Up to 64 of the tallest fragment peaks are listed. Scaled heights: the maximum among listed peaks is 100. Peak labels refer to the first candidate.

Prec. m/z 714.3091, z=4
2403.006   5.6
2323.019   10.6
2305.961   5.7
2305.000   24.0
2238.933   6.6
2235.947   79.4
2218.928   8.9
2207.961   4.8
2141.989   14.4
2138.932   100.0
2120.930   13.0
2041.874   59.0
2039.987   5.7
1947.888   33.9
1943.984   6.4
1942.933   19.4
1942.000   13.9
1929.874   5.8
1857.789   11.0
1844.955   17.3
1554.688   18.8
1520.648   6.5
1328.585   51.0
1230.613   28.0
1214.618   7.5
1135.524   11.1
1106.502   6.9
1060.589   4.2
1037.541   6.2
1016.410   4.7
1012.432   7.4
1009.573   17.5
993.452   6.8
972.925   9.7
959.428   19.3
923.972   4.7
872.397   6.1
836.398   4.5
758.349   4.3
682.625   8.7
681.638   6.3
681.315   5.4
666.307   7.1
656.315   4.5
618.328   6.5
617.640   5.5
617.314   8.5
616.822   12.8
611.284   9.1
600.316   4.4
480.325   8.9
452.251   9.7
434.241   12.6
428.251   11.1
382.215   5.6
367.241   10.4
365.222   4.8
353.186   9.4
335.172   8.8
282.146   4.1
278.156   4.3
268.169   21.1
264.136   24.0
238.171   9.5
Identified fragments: y2 +SR[+6.0201] = 268.169; y3 +N = 382.215; y5 +ND = 611.284; y6 +F = 758.349; y7 +N = 872.397; y8 +S = 959.428; y9 +F = 1106.502; y13 = 1554.688; y16 +STD = 1857.789; y17^2 +S = 972.925; y18 +P = 2041.874; y19 +P = 2138.932; y21 +PS[+79.9663] = 2403.006; b3 +SPP = 282.146; b4 +A = 353.186; b5 +V = 452.251; y18-18^2 = 1012.432; y19-18 = 2120.930; y20-98 = 2207.961; y21-98 = 2305.000; b3-18 = 264.136; b4-18 = 335.172; b5-18 = 434.241; b7-98 = 618.328
Proposed sequence: SPPAVPS[+79.9663]PPSSTDHSSHFSNFNDNSR[+6.0201] (prob. 75%) / SPPAVPSPPS[+79.9663]STDHSSHFSNFNDNSR[+6.0201] (prob. 10%)
Localization is not certain.
Protein match: Probable helicase with zinc finger domain (HELZ, P42694); Position in protein: 1614-1639

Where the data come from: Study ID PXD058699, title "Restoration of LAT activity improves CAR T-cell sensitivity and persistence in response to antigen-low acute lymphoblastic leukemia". Taxon: Homo sapiens. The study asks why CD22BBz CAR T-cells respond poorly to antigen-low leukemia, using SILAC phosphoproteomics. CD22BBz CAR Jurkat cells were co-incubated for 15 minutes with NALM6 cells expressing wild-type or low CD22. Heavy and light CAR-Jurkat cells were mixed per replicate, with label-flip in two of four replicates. Proteins were digested with trypsin. Source instrument: Q Exactive HF-X. These are deconvoluted peaks, so an ion of higher charge, the precursor included, can appear at its 1+ m/z.